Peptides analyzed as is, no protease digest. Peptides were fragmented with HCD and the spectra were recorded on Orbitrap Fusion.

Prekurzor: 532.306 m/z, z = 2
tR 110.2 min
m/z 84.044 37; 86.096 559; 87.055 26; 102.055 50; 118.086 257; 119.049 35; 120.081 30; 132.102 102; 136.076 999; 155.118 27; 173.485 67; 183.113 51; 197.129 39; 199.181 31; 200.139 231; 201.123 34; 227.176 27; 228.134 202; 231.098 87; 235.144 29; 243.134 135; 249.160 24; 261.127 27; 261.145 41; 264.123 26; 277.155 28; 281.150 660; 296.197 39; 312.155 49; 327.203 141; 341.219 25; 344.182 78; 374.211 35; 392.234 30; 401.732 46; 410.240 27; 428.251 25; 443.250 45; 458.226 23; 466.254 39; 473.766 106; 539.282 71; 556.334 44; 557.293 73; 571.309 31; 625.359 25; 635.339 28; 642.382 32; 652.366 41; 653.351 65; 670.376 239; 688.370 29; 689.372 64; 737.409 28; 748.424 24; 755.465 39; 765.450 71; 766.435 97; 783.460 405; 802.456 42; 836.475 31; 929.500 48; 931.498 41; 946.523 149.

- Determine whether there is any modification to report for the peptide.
  No, nothing to report.

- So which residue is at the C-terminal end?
  Residue: valine (V).

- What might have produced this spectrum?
  NLVTELIYV (prob. 0.99)

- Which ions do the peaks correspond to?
  118.086 = y1, 281.150 = y2, 737.409 = y6, 836.475 = y7, 228.134 = b2, 327.203 = b3, 428.251 = b4, 557.293 = b5, 670.376 = b6, 783.460 = b7, 946.523 = b8, 410.240 = b4-H2O, 539.282 = b5-H2O, 652.366 = b6-H2O, 653.351 = b6-NH3, 765.450 = b7-H2O, 766.435 = b7-NH3, 929.500 = b8-NH3, 87.055 = a1, 200.139 = a2, 642.382 = a6, 755.465 = a7, 183.113 = int VT-H2O, 199.181 = int LI-CO, 201.123 = int VT, 227.176 = int LI, 231.098 = int TE, 243.134 = int EL, 249.160 = int IY-CO, 277.155 = int IY, 344.182 = int TEL, 443.250 = int LVTE, 84.044 = Imm-E-H2O, 86.096 = Imm-L/I, 102.055 = Imm-E, 136.076 = Imm-Y

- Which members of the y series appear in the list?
  y1, y2, y6 and y7.

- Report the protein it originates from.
  Phospholipase D1 (PLD1, Q13393), residues 887 to 895.